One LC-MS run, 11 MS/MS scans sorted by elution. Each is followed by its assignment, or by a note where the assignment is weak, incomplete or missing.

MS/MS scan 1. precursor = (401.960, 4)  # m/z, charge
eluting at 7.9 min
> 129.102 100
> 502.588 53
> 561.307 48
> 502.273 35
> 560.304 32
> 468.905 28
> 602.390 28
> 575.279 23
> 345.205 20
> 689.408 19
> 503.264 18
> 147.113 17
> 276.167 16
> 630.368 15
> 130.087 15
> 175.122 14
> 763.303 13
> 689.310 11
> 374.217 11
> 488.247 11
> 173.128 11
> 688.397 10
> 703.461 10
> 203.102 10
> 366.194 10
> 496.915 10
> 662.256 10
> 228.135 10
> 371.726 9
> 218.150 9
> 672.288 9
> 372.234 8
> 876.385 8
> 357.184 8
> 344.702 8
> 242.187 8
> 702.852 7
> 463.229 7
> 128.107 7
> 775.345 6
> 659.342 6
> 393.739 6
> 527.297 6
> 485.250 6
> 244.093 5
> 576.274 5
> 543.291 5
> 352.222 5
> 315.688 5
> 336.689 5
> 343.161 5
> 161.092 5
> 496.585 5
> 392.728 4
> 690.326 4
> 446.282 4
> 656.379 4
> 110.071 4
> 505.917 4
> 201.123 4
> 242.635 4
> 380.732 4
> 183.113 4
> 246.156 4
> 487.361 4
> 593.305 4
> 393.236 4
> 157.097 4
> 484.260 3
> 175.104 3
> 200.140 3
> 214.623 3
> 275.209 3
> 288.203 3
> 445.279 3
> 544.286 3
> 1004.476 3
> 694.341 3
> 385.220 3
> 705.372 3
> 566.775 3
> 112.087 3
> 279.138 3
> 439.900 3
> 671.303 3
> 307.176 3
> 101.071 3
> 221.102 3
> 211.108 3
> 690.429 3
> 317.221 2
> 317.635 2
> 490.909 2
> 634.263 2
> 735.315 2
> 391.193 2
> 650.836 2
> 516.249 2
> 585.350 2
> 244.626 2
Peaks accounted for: y12 3+ at 502.588; y4 at 502.273; y11 3+ at 468.905; y5 at 630.368; y3 at 374.217; a2 at 173.128; y6 2+ at 372.234; y3-NH3 at 357.184; y11 2+ at 702.852; y10 2+ at 659.342; y4-NH3 at 485.250; y5 2+ at 315.688; b2 at 201.123; b2-H2O at 183.113; y2 at 246.156; y4-H2O at 484.260; y11-NH3 2+ at 694.341; int. KQQ at 385.220; imm. R-NH3 at 112.087; y5-NH3 2+ at 307.176; imm. Q at 101.071
Best match: VTSDRC[Propionamide]ELKQQAR
Conf.: moderate

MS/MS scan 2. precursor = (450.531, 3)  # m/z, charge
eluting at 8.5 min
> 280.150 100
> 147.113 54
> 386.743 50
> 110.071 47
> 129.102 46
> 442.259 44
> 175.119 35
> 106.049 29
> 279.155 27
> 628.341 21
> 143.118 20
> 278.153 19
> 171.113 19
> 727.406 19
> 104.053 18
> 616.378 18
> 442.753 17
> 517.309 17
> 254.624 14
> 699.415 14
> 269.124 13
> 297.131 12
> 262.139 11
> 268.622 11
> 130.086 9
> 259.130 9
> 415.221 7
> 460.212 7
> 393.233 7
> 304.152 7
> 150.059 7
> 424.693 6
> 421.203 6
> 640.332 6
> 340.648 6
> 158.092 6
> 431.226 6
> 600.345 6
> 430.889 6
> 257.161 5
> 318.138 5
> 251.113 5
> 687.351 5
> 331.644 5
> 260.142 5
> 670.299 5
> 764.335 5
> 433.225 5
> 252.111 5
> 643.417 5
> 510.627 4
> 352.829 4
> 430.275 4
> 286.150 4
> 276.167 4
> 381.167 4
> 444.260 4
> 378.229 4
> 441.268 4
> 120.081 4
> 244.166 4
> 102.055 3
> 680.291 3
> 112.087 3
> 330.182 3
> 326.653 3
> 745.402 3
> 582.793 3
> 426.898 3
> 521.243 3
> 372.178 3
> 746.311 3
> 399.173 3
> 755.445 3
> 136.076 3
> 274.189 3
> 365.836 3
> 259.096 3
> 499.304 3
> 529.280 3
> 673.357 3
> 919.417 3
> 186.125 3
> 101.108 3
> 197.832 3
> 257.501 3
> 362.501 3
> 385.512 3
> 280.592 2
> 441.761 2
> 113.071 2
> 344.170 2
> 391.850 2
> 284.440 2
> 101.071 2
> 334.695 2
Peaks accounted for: imm. H at 110.071; imm. M at 104.053; b5 2+ at 297.131; b4 2+ at 268.622; b9 2+ at 460.212; y1 at 150.059; b8 2+ at 424.693; b6 2+ at 340.648; b6-H2O 2+ at 331.644; y7 at 670.299; b2 at 252.111; b3-H2O at 381.167; imm. F at 120.081; b6 at 680.291; y7-H2O 2+ at 326.653; b3 at 399.173; b9 at 919.417
Best match: HNFHGSPAAHGSM
Conf.: moderate

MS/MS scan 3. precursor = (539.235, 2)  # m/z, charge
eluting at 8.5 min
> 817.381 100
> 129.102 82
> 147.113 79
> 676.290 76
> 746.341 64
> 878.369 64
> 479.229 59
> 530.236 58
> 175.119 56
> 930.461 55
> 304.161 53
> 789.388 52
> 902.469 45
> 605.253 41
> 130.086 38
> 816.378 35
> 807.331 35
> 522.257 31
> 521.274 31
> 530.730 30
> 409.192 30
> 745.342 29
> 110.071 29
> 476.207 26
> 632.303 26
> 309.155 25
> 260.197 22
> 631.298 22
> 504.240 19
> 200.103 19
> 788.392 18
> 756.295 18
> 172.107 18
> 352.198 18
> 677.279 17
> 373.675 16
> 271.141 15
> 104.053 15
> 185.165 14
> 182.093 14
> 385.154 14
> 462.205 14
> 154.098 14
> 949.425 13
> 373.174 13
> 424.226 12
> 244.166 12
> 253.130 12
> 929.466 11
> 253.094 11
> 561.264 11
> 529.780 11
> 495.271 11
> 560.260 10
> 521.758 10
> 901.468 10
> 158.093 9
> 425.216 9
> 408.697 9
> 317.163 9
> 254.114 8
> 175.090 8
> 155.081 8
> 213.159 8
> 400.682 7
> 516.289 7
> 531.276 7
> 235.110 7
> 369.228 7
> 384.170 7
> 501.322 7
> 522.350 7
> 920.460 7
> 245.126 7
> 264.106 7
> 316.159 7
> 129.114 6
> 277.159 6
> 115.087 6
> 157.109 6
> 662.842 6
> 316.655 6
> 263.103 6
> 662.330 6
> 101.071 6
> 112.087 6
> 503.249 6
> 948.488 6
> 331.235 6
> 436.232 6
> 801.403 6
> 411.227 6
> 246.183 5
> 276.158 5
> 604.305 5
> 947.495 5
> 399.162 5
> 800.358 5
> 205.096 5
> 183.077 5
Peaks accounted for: y6 at 676.290; y8 at 878.369; precursor-H2O 2+ at 530.236; y1 at 175.119; y2 at 304.161; y5 at 605.253; y7 at 807.331; y4 at 476.207; b2 at 200.103; b8-H2O at 756.295; a2 at 172.107; b3 at 271.141; imm. M at 104.053; b2-H2O at 182.093; b4-NH3 at 385.154; b3-H2O at 253.130; y1-NH3 at 158.093; b3-NH3 at 254.114; b4-H2O at 384.170; imm. R at 129.114; y1-H2O at 157.109; a1 at 101.071; imm. R-NH3 at 112.087; b2-NH3 at 183.077
Best match: QAAMAEGDER
Conf.: very strong
Modified residues: none
Bond coverage: 7 of 9
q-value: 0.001
Protein match: ROK family protein (Amuc_0590, B2UPF0)
Termini: one end was not made by the enzyme
Residues the ladder does not order: Q1-A2, G7-D8

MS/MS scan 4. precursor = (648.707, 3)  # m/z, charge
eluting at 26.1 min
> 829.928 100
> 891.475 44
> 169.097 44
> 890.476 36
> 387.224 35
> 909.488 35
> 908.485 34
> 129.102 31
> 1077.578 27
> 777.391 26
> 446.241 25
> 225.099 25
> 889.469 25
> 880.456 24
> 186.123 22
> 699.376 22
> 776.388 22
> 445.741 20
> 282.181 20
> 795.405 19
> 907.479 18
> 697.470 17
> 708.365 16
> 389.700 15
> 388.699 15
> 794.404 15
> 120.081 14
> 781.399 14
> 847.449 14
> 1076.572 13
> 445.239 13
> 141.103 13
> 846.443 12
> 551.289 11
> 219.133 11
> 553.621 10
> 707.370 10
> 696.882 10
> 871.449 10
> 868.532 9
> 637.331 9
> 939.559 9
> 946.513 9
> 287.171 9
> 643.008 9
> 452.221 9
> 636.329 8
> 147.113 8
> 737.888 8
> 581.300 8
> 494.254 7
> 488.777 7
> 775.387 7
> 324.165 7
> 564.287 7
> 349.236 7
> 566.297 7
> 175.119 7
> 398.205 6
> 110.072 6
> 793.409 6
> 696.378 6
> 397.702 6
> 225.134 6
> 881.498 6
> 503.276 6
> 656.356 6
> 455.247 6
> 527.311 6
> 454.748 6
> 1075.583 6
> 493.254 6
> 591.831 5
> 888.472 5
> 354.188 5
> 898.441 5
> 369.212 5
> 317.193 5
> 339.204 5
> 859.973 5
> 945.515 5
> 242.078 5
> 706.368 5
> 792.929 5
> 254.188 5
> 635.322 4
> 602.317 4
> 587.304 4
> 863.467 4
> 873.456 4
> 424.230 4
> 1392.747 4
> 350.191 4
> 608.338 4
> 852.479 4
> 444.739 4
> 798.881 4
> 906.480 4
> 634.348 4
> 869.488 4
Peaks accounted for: b8 at 891.475; b17-NH3 2+ at 890.476; y1-H2O at 129.102; b8 2+ at 446.241; y6 at 697.470; imm. F at 120.081; y8 at 868.532; y9 at 939.559; y1 at 147.113; y6 2+ at 349.236; b10 at 1075.583; b3-H2O at 242.078; b15 2+ at 792.929; a8 at 863.467; b8-H2O at 873.456
Best match: GSDFEKKVIAGNPQLLVK selected as M+1
Conf.: moderate

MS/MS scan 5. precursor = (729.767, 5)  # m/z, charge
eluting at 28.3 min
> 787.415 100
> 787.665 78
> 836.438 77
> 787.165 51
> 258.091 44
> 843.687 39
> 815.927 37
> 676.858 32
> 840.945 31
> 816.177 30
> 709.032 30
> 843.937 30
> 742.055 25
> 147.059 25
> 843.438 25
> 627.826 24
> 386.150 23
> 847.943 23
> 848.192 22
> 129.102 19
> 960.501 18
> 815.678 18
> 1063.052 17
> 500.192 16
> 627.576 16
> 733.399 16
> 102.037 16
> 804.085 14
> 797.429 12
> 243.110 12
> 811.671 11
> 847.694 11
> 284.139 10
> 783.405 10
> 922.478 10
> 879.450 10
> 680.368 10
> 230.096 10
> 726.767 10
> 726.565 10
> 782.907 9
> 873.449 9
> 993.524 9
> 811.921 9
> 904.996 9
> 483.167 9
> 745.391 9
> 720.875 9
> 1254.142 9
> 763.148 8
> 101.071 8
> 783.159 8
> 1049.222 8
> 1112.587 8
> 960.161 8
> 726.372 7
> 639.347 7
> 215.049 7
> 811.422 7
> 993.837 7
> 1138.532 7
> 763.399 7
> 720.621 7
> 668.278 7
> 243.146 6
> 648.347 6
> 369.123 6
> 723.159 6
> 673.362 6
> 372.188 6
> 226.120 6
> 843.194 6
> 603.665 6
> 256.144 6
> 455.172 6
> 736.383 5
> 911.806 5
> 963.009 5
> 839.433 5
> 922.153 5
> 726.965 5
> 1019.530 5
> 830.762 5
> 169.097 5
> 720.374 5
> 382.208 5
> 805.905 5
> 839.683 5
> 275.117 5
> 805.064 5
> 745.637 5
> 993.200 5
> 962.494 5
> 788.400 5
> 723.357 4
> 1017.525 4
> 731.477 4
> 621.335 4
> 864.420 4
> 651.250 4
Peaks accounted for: y23 3+ at 836.438; b2 at 258.091; y13 2+ at 676.858; y16 2+ at 840.945; y20 3+ at 709.032; y21 3+ at 742.055; b3 at 386.150; y26 3+ iso1 at 960.501; y20 2+ at 1063.052; b4 at 500.192; y14 2+ at 733.399; a1 at 102.037; y22 3+ at 804.085; y15 2+ at 797.429; y24 3+ at 879.450; a2 at 230.096; y17 2+ at 904.996; b4-NH3 at 483.167; y23 2+ at 1254.142; imm. Q at 101.071; y29 3+ at 1049.222; y21 2+ at 1112.587; y26 3+ at 960.161; y12-H2O 2+ at 639.347; b10 at 1138.532; b6 at 668.278; y12 2+ at 648.347; b3-NH3 at 369.123; y7 at 673.362; int. NKE at 372.188; y17 3+ at 603.665; y25 3+ at 922.153; y19 2+ at 1019.530; int. NPAV at 382.208; b6-NH3 at 651.250
Best match: [Delta:H(2)C(2)]-CQQNPAVNKEPWVSNDKSQLGGFVYRPGVSSAR
Conf.: moderate

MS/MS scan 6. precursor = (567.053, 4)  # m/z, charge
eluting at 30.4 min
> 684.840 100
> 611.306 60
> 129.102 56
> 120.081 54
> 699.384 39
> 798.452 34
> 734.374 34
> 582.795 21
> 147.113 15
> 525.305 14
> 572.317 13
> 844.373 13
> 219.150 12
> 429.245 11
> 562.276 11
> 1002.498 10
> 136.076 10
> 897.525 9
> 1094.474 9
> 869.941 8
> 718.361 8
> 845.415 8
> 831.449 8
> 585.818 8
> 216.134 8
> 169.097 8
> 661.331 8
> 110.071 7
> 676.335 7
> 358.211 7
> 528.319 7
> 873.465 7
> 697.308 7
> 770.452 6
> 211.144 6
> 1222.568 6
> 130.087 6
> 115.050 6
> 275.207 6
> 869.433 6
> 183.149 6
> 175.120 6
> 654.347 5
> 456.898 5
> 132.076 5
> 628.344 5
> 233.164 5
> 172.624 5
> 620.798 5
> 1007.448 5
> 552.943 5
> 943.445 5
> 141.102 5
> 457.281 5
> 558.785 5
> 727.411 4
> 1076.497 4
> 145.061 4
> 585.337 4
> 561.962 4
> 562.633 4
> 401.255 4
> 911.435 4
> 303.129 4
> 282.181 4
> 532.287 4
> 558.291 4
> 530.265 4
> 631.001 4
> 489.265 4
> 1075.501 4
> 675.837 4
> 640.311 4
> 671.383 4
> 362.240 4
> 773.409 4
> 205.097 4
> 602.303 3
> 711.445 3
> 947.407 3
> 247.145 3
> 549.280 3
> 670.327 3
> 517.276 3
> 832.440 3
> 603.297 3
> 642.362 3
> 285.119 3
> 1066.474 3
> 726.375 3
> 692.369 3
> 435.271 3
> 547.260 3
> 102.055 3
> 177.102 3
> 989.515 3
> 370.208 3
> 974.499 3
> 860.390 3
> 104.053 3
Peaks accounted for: y11 2+ at 684.840; y10 2+ at 611.306; y1-H2O at 129.102; imm. F at 120.081; b8 at 699.384; b9 at 798.452; y12 2+ at 734.374; y9 2+ at 582.795; y1 at 147.113; y4 at 525.305; int. FV-CO at 219.150; b4 at 429.245; imm. Y at 136.076; b10 at 897.525; y16 2+ iso1 at 869.941; int. SK at 216.134; b2 at 169.097; int. PIF at 358.211; b5 at 528.319; a9 at 770.452; int. PI at 211.144; y1-NH3 at 130.087; int. GG at 115.050; y2 at 275.207; y16 2+ at 869.433; int. PI-CO at 183.149; y11 3+ at 456.898; a2 at 141.102; int. PIFV at 457.281; b6 at 585.337; a4 at 401.255; y7 at 911.435; b3 at 282.181; y11-H2O 2+ at 675.837; a8 at 671.383; y3 at 362.240; int. FG at 205.097; y10-H2O 2+ at 602.303; int. FV at 247.145; b7 at 642.362; int. FG-CO at 177.102
Best match: APIFVGGGVVFGPRPC[Propionamide]DYSKK
Conf.: moderate

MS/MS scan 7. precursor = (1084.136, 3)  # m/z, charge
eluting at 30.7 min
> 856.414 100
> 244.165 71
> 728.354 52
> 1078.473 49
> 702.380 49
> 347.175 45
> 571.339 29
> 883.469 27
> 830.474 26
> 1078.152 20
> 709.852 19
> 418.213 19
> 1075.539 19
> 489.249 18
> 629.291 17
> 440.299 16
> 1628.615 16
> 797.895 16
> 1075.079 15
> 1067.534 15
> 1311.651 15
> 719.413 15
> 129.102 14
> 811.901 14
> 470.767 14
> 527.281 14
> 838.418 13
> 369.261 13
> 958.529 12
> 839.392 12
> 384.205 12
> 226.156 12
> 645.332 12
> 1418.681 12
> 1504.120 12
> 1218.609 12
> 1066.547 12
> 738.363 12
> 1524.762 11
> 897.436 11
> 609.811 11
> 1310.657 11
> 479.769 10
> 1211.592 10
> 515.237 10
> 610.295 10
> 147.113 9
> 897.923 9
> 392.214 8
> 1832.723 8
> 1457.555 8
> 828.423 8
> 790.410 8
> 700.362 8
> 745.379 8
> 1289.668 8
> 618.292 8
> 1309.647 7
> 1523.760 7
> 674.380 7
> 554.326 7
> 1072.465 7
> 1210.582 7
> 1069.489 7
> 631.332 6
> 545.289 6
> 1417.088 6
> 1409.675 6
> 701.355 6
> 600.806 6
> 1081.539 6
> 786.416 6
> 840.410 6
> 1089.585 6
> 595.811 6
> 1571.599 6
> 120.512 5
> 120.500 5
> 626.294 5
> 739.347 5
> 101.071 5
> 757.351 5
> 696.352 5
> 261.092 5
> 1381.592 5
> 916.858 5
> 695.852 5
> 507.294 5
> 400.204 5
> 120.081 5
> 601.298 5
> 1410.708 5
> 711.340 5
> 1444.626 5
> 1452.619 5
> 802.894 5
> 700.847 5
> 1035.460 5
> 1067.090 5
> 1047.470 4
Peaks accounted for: y2 at 244.165; b13-H2O 2+ at 728.354; b6 at 702.380; y3 at 347.175; b5 at 571.339; b7 at 830.474; y4 at 418.213; y5 at 489.249; b4 at 440.299; y1-H2O at 129.102; b8-H2O 2+ at 470.767; b3 at 369.261; b8 at 958.529; b15 2+ at 839.392; y2-H2O at 226.156; b27 2+ at 1504.120; b8 2+ at 479.769; y1 at 147.113; y6 at 618.292; a6 at 674.380; b25 2+ at 1417.088; imm. Q at 101.071; y4-H2O at 400.204; imm. F at 120.081; b26 2+ at 1452.619
Best match: RVLAMMKQM[Oxidation]E[Dehydrated]AEGFGNCTNQYECEAACPK
Conf.: very weak
Alternatives: RVLAMMKQM[Oxidation]EAE[Dehydrated]GFGNCTNQYECEAACPK, very weak

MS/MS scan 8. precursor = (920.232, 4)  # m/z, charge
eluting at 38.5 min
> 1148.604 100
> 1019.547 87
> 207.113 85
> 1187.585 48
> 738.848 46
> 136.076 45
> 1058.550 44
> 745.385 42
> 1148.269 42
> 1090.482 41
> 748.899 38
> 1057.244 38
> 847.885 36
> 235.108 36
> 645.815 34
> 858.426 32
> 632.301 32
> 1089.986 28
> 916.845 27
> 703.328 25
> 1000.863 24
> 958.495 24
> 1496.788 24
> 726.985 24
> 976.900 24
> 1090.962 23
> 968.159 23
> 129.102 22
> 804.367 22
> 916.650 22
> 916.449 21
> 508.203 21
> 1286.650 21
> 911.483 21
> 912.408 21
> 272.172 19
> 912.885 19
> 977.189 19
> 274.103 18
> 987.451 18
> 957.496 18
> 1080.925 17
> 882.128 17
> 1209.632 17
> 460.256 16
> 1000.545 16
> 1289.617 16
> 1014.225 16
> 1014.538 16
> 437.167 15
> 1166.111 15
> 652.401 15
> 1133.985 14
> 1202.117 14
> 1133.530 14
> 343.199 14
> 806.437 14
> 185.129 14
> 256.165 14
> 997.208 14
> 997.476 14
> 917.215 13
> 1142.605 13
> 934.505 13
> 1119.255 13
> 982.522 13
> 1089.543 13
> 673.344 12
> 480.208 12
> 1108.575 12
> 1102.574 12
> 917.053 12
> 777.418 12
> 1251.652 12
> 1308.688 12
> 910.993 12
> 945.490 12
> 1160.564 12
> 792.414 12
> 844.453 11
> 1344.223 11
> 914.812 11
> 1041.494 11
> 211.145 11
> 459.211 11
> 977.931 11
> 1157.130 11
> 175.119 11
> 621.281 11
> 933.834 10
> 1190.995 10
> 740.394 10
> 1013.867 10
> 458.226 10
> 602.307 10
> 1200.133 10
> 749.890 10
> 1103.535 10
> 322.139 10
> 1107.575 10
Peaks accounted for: y33 3+ iso1 at 1148.604; y29 3+ at 1019.547; a2 at 207.113; imm. Y at 136.076; y7 at 745.385; y33 3+ at 1148.269; y30 3+ at 1057.244; b2 at 235.108; y6 at 632.301; y9 at 958.495; b5 at 508.203; int. SDA at 274.103; y31 3+ at 1080.925; y4 at 460.256; y28 3+ at 1000.545; y12 at 1289.617; b4 at 437.167; y22 2+ at 1202.117; y32 3+ at 1119.255; y10 at 1089.543; a5 at 480.208; y23 2+ at 1251.652; y11 at 1160.564; y8 at 844.453; y1 at 175.119; b6 at 621.281; y26 3+ at 933.834; b3 at 322.139
Best match: AYSDALGAELAIVAKHRVNATHVEAMNVIGDVEGR selected as M+1
Conf.: very strong
Modified residues: none
Bond coverage: 18 of 34
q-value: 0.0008
Protein match: Ribose-phosphate pyrophosphokinase (prs, B2UL20)
Residues the ladder does not order: A1-Y2, A8-E9, L10-I12, A14-V23, G30-D31, V32-G34

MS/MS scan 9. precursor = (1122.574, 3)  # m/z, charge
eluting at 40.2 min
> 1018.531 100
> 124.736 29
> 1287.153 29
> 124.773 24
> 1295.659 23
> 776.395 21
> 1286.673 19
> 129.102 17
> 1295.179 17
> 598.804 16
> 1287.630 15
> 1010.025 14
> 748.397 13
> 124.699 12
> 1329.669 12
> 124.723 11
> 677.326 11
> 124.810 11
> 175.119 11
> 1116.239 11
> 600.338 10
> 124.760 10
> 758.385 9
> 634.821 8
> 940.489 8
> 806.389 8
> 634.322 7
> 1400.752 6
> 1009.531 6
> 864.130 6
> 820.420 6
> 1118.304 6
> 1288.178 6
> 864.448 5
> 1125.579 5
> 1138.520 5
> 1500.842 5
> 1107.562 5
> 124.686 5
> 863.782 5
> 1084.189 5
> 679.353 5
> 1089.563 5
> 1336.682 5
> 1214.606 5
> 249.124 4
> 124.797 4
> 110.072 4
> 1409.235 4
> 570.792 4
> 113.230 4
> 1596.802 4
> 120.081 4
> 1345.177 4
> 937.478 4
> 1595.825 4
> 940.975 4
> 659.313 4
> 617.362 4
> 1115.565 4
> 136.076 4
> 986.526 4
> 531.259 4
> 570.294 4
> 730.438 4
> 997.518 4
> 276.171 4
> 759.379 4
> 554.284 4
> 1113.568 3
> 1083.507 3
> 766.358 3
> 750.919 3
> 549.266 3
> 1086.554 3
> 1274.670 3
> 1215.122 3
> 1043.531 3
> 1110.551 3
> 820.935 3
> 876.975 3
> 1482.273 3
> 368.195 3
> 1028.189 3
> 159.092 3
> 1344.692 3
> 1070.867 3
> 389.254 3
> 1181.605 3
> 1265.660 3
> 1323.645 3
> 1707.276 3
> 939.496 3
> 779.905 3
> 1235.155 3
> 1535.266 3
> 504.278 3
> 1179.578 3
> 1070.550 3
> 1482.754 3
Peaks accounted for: y17 2+ at 1018.531; y10 at 1295.659; b8 at 776.395; y22-NH3 2+ at 1286.673; a2 at 129.102; y22 2+ at 1295.179; y17-NH3 2+ at 1010.025; y12 2+ at 748.397; b13 at 1329.669; b7 at 677.326; y1 at 175.119; precursor-H2O 3+ at 1116.239; b8-H2O at 758.385; y17-H2O 2+ at 1009.531; y19 2+ at 1125.579; b29 2+ at 1595.825; b7-H2O at 659.313; b11 at 1115.565; imm. Y at 136.076; b10 at 986.526; b6-H2O at 531.259; b8-NH3 at 759.379; int. PLEVD at 554.284; b6 at 549.266; b5-H2O at 368.195; imm. W at 159.092; y23 2+ at 1344.692
Best match: VGGATYQVPLEVDPARSESLAM[Oxidation]RWIVNYAR selected as M+1
Conf.: weak

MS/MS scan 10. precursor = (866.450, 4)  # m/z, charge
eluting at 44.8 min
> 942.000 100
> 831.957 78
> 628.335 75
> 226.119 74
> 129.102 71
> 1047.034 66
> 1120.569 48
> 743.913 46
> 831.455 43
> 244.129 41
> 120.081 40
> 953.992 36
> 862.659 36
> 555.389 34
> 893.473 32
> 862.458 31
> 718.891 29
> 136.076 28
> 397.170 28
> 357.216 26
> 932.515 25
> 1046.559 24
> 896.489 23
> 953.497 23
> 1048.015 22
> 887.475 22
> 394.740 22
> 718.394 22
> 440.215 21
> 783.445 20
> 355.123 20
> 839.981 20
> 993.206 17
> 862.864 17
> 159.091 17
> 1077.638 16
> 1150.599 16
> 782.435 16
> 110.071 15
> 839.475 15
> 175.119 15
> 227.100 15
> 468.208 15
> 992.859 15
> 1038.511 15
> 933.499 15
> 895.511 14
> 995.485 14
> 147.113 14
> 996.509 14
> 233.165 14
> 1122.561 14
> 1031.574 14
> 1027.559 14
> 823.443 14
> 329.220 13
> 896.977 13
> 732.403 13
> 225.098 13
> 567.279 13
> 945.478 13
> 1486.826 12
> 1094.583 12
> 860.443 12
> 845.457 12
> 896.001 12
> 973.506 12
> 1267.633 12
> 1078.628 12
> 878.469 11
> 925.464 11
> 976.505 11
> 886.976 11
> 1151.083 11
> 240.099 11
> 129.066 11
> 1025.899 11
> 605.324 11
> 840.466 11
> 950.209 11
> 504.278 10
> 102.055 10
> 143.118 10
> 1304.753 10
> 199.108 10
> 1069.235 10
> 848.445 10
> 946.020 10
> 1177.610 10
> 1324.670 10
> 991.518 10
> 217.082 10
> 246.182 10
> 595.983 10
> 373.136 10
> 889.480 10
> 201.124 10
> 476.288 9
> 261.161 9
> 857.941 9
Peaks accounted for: y18 2+ at 942.000; y18 3+ at 628.335; y1-H2O at 129.102; y14 2+ at 743.913; imm. F at 120.081; y17 2+ at 893.473; int. PPSD at 397.170; y3-NH3 at 357.216; y8 at 932.515; b3-H2O at 355.123; b4-H2O at 468.208; y27 3+ at 992.859; y1 at 147.113; y9 at 1031.574; y6 at 732.403; b5-H2O at 567.279; y14 at 1486.826; b2-H2O at 240.099; a1 at 102.055; y22-H2O 2+ at 1177.610; y17 3+ at 595.983; b3 at 373.136
Best match: EQDIVLNMFKFDVPPSDPGTSLVSLSDRNLK selected as M+1
Conf.: strong
Modified residues: none
Bond coverage: 9 of 30
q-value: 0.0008
Protein match: Hyalurononglucosaminidase (Amuc_0052, B2ULA9)
Residues the ladder does not order: E1-D3, V5-V13, P15-D17, P18-L22, S24-L25, S26-L30

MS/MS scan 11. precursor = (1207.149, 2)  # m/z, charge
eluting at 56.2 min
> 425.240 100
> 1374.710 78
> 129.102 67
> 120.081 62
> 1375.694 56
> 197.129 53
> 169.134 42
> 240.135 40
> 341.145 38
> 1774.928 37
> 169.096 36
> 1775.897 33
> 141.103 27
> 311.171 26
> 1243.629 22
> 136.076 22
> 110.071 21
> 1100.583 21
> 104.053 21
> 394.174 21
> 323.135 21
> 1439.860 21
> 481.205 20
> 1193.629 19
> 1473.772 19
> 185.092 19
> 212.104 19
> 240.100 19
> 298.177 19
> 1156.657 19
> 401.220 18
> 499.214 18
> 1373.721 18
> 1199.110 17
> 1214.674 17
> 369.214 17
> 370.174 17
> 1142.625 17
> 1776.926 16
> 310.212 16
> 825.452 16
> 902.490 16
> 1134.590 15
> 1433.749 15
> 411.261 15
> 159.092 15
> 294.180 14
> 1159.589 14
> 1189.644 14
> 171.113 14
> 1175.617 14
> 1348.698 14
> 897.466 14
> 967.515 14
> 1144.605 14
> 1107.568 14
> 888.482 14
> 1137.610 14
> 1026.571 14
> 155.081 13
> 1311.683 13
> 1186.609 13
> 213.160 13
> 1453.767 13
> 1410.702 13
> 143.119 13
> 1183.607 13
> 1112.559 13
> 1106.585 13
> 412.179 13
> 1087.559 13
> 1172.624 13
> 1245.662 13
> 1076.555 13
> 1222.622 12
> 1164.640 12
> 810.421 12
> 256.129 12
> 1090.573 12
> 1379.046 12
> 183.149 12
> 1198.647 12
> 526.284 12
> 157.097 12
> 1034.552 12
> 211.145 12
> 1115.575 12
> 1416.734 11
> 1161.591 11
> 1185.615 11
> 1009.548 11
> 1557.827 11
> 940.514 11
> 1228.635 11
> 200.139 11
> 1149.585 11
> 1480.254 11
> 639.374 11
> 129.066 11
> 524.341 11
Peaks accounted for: y12 at 1374.710; y1-H2O at 129.102; imm. F at 120.081; b2-H2O at 197.129; y16 at 1774.928; y13 at 1473.772; b4 at 411.261; imm. W at 159.092; b3-H2O at 294.180; b12-H2O at 1189.644; y9 at 1107.568; precursor-NH3 2+ at 1198.647; b9 at 940.514; y2-H2O at 200.139; b6 at 639.374; b5 at 524.341
Best match: ITPVLDPGFVPAVLWN[Deamidated]QAFEAK
Conf.: weak
Alternatives: ITPVLDPGFVPAVLWNQ[Deamidated]AFEAK, very weak

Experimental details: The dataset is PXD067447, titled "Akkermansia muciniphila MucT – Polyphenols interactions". The material is from Akkermansia muciniphila ATCC BAA-835. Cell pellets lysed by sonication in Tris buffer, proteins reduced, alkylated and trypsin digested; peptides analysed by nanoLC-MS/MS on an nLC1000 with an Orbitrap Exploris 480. The sample: strain: MucT (ATCC BAA-835); material: cells; medium: basal medium; treatment: vehicle control; time: 12 h. The digest was prepared with trypsin. Fragmentation: HCD; instrument: Orbitrap Exploris 480.